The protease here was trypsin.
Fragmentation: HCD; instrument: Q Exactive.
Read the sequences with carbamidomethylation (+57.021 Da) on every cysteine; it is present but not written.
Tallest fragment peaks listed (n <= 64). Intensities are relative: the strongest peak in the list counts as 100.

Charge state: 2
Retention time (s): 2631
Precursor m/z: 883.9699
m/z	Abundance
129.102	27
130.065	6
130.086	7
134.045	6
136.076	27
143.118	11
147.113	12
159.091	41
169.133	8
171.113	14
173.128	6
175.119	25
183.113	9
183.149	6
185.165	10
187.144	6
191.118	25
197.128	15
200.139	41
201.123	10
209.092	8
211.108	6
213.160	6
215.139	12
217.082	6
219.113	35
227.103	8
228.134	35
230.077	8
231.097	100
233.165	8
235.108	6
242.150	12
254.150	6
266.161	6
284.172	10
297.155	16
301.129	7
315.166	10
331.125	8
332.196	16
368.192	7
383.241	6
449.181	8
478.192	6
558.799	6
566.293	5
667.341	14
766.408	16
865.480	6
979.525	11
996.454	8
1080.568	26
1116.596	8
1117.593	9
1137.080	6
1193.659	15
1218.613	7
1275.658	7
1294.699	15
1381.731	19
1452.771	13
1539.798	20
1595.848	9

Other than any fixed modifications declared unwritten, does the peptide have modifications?
Modifications to report: none.

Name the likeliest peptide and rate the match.
NLSASTLTNVVTYLDR
Probability correct: 99%

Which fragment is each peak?
175.119  y1
566.293  y4
667.341  y5
766.408  y6
865.480  y7
979.525  y8
1080.568  y9
1193.659  y10
1294.699  y11
1381.731  y12
1452.771  y13
1539.798  y14
228.134  b2
315.166  b3
211.108  b2-NH3
297.155  b3-H2O
368.192  b4-H2O
200.139  a2
136.076  immonium Y